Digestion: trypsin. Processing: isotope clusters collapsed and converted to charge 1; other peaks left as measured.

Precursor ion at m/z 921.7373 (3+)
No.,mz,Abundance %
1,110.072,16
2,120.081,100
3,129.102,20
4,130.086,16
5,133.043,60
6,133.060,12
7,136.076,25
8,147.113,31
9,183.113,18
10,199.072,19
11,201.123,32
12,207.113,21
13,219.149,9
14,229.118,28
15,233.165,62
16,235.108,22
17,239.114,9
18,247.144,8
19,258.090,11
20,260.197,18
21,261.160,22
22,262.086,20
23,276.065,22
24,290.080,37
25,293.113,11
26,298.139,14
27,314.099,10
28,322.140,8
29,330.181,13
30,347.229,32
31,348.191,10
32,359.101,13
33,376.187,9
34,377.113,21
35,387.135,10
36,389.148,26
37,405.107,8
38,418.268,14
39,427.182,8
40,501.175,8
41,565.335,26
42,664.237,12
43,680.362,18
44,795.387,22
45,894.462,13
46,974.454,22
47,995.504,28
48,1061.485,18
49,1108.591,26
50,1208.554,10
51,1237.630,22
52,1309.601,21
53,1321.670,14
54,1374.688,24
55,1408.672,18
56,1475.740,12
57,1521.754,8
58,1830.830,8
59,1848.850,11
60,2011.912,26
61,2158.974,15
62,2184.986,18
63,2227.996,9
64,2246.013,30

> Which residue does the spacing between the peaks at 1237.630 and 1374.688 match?
Spacing 137.058 -> histidine (H), residue mass 137.059.

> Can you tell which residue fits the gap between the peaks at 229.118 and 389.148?
The two peaks differ by 160.030; this matches cysteine (C) with carbamidomethylation, residue mass 160.031.

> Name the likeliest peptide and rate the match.
LDC(+57.02)ESFYEEDTHELTVDDFASLK (confidence 99%)

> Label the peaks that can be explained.
mz,ion
110.072,imm(H)
120.081,imm(F)
129.102,y1-18
130.086,y1-17
133.043,imm(C(cam))
136.076,imm(Y)
147.113,y1
201.123,a2
207.113,int(SF-28)
229.118,b2
235.108,int(SF)
239.114,int(TH)
260.197,y2
262.086,int(C(+57.02)E-28)
276.065,int(DC(+57.02))
290.080,int(C(+57.02)E)
293.113,int(YE)
347.229,y3
359.101,int(C(+57.02)ES-18)
377.113,int(C(+57.02)ES)
389.148,b3
405.107,int(DC(+57.02)E)
418.268,y4
565.335,y5
680.362,y6
795.387,y7
894.462,y8
995.504,y9
1108.591,y10
1237.630,y11
1374.688,y12
1475.740,y13
1830.830,y16-18
1848.850,y16
2011.912,y17
2158.974,y18
2227.996,y19-18
2246.013,y19

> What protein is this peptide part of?
Protein zwilch (SFRICE_004329, A0A2H1WC84, Spodoptera frugiperda), residues 505 to 527; it is shared, with other genes numbering 1.

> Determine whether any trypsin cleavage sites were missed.
No site was missed.

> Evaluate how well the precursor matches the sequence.
Against the calculated m/z of 921.7375, the error is -0.2 ppm.

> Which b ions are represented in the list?
b2 and b3.